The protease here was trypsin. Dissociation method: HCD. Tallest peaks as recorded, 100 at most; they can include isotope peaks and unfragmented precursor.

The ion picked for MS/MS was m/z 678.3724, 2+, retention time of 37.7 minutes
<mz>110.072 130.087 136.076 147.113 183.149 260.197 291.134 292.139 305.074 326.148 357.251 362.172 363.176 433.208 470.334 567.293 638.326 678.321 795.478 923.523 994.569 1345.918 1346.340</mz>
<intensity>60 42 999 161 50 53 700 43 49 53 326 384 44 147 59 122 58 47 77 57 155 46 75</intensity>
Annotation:
  110.072 imm(H)
  130.087 y1-NH3
  136.076 imm(Y)
  147.113 y1
  260.197 y2
  291.134 b2
  292.139 b2 13C
  326.148 int(STH)
  357.251 y3
  362.172 b3
  363.176 b3 13C
  433.208 b4
  470.334 y4
  795.478 y7
  994.569 y9
Top hit: [+27.9949]-VYAAQSTHLPLK
Assignment confidence: 0.90
PTMs: formylation on the N-terminus
Theoretical neutral mass: 1354.7245 Da
Mass error: +4.2 ppm
Intensity explained: 87%
Residues whose order the peaks leave open: V1-Y2, S6-H8